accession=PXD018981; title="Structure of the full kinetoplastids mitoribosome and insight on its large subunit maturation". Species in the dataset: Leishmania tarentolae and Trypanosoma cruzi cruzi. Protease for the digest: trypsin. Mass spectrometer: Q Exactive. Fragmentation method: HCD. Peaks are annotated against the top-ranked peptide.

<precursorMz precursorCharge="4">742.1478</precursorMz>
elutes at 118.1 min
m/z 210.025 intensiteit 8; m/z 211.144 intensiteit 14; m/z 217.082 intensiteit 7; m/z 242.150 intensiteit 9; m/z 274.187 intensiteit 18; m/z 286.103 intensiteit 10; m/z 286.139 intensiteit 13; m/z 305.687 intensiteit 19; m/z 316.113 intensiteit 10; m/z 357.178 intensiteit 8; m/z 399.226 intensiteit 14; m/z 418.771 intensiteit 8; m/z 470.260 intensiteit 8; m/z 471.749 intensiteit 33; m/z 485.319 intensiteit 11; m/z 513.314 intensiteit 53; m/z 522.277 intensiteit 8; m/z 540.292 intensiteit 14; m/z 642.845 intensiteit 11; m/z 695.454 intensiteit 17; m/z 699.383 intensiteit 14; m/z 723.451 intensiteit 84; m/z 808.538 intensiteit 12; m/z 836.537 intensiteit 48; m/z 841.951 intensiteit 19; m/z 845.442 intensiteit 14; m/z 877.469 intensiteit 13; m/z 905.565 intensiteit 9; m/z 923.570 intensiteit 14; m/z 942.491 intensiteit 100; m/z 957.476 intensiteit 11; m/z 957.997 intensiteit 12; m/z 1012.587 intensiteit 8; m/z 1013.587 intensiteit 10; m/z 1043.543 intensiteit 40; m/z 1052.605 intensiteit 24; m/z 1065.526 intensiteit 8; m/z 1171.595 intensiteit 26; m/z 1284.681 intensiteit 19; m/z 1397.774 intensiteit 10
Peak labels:
274.187 → y2+
540.292 → y4+
845.442 → y7+
942.491 → y8+
471.749 → y8++
1043.543 → y9+
522.277 → y9++
1171.595 → y10+
1284.681 → y11+
642.845 → y11++
1397.774 → y12+
699.383 → y12++
841.951 → y15++
877.469 → y16++
957.476 → y17++
1065.526 → y19++
513.314 → b5+
305.687 → b6++
723.451 → b7+
836.537 → b8+
418.771 → b8++
923.570 → b9+
1052.605 → b10+
905.565 → b9-H2O+
485.319 → a5+
695.454 → a7+
808.538 → a8+
211.144 → internal PL
217.082 → internal SE
242.150 → internal IQ
286.139 → internal GEV
357.178 → internal AGEV
399.226 → internal GEVL
Proposed sequence: GRLSVPLLSEC[Carbamidomethyl]AGEVLIQTPPAHHEVR
Reliability: confident, 99%
Formula: C129H213N39O39S
Theoretical neutral mass: 2964.5604 Da
Explained intensity: 92%
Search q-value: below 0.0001
Protein match: Uncharacterized protein (LtaPh_3120300, A0A640KQ07)
Residues: 42-68
Observed mass: 2964.562 Da
Residues whose order the peaks leave open: G1-V5, G13-V15, P21-H23, H24-E25, V26-R27